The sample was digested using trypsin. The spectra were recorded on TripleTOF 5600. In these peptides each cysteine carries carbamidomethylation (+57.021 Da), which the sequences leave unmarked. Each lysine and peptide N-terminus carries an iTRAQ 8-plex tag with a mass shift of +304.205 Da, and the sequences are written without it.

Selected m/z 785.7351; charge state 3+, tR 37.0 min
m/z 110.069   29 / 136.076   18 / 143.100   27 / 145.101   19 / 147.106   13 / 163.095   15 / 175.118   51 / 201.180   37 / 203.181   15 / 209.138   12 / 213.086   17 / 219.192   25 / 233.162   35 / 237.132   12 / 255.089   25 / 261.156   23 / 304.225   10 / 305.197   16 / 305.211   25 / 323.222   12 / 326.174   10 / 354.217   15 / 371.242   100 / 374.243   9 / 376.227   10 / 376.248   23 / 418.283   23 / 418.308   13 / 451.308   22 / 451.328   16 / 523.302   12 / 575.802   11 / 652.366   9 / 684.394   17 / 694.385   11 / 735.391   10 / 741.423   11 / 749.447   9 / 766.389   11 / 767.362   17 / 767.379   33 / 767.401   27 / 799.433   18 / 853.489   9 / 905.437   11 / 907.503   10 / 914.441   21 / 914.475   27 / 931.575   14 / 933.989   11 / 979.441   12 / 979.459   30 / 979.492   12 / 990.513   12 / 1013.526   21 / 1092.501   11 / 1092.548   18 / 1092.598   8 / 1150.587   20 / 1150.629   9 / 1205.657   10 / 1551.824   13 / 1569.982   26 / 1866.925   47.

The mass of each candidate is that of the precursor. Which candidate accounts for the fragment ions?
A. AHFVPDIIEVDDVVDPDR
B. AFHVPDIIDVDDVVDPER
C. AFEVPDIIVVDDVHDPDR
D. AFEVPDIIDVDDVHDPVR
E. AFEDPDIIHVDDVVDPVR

E; AFEDPDIIHVDDVVDPVR.

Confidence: 99%
Assigned peaks: 110.069 [imm H], 175.118 [y1], 305.211 [whole tag], 354.217 [y3-NH3], 371.242 [y3], 376.248 [b1], 575.802 [y10++], 652.366 [b3], 684.394 [y6], 767.379 [b4], 799.433 [y7], 914.441 [y8], 979.459 [b6], 1013.526 [y9], 1092.548 [b7], 1150.587 [y10], 1205.657 [b8]